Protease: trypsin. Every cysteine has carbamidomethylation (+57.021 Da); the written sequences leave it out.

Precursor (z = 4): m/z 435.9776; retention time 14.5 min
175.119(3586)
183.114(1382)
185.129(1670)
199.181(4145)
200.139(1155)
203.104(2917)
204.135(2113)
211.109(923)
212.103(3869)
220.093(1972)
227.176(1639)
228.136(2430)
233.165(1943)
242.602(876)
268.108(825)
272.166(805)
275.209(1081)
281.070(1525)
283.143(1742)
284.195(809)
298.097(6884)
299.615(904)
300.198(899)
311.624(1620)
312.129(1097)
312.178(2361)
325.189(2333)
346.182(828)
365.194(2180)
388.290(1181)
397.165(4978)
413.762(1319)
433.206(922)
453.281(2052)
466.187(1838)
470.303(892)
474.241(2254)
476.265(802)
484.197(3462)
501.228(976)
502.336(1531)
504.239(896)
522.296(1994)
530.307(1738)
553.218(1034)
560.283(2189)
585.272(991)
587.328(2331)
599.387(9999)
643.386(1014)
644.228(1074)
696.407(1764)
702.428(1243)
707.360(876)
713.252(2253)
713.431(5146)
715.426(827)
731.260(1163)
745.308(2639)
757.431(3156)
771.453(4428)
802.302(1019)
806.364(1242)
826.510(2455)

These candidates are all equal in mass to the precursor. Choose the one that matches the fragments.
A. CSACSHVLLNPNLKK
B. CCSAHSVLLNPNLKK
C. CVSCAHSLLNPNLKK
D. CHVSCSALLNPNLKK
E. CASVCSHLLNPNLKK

Option D, CHVSCSALLNPNLKK. Tally of matched b and y ions: 10 for A, 10 for B, 10 for C, 16 for D and 10 for E.

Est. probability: 0.99
Fragment annotation: 242.602: b(4)(2+), 275.209: y(2), 298.097: b(2), 300.198: y(5)(2+), 325.189: int LNP, 388.290: y(3), 397.165: b(3), 413.762: y(7)(2+), 453.281: int PNLK, 466.187: b(4)-H2O, 470.303: y(8)(2+), 484.197: b(4), 502.336: y(4), 599.387: y(5), 644.228: b(5), 696.407: y(6)-NH3, 713.252: b(6)-H2O, 713.431: y(6), 731.260: b(6), 802.302: b(7), 826.510: y(7)